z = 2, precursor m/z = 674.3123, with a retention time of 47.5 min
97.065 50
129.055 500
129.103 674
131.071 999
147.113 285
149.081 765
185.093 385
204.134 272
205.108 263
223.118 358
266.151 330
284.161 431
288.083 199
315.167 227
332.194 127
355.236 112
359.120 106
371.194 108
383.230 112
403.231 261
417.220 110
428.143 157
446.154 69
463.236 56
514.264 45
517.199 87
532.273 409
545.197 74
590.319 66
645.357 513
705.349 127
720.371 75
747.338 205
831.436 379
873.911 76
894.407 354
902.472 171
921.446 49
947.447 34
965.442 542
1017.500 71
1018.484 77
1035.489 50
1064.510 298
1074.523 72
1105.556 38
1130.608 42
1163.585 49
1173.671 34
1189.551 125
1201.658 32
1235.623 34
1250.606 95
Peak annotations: 147.113: y1 +K, 204.134: y2 +G, 332.194: y3 +Q, 403.231: y4 +A, 532.273: y5 +E, 645.357: y6 +I, 831.436: y7 +W, 902.472: y8 +A, 1017.500: y9 +D, 1074.523: y10 +G, 1189.551: y11 +N[+0.9840], 446.154: b5, 129.103: y1-H2O, 315.167: y3-NH3, 514.264: y5-H2O, 428.143: b5-H2O, 288.083: internal N[+0.9840]GD, 359.120: internal N[+0.9840]GDA
Proposed sequence: ASN[+0.9840]GDAWIEAQGK
Match confidence: 99%
Mods: deamidation on N3
Elemental formula: C57H86N16O22
Calculated monoisotopic mass: 1346.6103 Da
Measured neutral mass: 1346.610 Da

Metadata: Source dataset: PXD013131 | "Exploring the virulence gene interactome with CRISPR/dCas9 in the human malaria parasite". The sample was taken from Plasmodium falciparum 3D7. Experimental condition: strain: 3D7. For digestion, trypsin was used. Measured on Q Exactive HF-X (HCD).